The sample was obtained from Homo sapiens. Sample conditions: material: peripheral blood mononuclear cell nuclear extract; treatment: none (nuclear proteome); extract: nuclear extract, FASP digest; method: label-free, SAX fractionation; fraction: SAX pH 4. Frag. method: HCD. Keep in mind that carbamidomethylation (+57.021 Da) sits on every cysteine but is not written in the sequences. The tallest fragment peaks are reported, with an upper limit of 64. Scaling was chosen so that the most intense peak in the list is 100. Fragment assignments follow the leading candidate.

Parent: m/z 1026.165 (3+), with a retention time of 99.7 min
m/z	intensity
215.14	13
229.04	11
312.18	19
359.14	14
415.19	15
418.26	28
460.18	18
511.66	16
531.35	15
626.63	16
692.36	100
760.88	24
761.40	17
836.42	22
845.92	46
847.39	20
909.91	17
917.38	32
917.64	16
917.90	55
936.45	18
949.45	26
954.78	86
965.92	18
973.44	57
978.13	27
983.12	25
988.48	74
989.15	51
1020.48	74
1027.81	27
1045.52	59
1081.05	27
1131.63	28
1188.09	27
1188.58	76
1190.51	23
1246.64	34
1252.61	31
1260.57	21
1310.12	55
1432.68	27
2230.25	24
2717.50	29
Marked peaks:
418.26 → y4
531.35 → y5 +I
1131.63 → y10
1246.64 → y11 +D
692.36 → y12++ +H
760.88 → y13++ +H
1188.09 → y21++
1252.61 → y22++ +E
1310.12 → y23++ +D
215.14 → b2 +LT
847.39 → b15++
973.44 → b17++ +HD
1020.48 → parent-NH3+++
359.14 → internal GWD
460.18 → internal TGWD
Candidates, best first: {"LTGWDESQANHFAVHHDEEKDVITGLK": "90%"}
Chemical formula: C135H202N38O45
Intensity explained: 37%
Cleavages seen: 10 of 26
Protein match: NADPH oxidase 2 (CYBB, P04839)
Species: Homo sapiens